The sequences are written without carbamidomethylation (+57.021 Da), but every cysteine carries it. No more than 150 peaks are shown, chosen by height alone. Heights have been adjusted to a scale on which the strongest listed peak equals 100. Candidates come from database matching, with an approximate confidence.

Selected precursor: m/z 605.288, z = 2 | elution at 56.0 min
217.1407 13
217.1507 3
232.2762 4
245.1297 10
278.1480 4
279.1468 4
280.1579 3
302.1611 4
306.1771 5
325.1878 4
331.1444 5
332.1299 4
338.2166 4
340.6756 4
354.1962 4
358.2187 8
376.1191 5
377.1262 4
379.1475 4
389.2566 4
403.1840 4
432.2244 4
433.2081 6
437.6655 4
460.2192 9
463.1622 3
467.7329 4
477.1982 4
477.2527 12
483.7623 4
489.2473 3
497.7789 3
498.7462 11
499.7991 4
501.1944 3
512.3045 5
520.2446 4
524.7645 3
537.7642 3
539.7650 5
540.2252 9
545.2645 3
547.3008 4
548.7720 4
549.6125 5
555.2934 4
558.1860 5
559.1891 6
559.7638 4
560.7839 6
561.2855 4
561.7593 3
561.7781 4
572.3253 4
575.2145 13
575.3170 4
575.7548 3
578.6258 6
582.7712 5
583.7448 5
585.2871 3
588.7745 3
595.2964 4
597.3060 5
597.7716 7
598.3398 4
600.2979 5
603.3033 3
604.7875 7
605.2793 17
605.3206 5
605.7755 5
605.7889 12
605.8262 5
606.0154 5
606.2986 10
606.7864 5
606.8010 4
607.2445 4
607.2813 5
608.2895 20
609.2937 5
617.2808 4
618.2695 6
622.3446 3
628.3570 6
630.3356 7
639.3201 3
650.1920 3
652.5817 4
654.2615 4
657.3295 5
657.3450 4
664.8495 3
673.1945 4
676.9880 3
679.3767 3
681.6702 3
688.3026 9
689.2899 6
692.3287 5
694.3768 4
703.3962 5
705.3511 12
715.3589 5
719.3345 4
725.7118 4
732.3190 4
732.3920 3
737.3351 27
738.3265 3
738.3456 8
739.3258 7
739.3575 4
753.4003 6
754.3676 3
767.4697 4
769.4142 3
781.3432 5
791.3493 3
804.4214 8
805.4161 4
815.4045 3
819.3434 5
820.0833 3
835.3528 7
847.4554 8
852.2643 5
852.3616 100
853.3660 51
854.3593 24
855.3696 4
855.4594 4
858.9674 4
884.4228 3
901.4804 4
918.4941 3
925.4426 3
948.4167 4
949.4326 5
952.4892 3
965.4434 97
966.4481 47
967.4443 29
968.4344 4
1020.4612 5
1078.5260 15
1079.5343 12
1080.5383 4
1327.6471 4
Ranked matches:
1. MLIDEMQAMK | 0.99
Modifications: none
Elemental formula: C50H88N12O16S3
Calculated mass: 1208.5603 Da
Share of listed intensity explained: 43%
Bonds covered: 7 of 9
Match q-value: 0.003
Precursor neutral mass: 1208.561 Da
Order taken from the database: Q7-A8, M9-K10
Annotation: a2 (217.1407) | b2 (245.1297) | y2 (278.1480) | internal-MQA (331.1444) | b3 (358.2187) | internal-DEM (376.1191) | y4-NH3 (460.2192) | y4 (477.2527) | y9²⁺ (539.7650) | y5 (608.2895) | y5 isotope (609.2937) | y6-H2O (719.3345) | y6 (737.3351) | y7 (852.3616) | y7 isotope (853.3660) | y8-NH3 (948.4167) | y8 (965.4434) | y8 isotope (966.4481) | y8 2nd isotope (967.4443) | y9 (1078.5260) | y9 isotope (1079.5343) | y9 2nd isotope (1080.5383)

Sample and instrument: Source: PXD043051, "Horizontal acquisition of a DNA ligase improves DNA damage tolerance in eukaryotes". Sample species: Adineta vaga. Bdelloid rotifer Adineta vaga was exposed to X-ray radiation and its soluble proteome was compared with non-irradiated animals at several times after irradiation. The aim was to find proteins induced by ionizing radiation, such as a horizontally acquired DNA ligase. Sample details: material: whole animal soluble protein extract. The proteins underwent trypsin digestion. Tandem mass spectra were obtained on timsTOF Pro.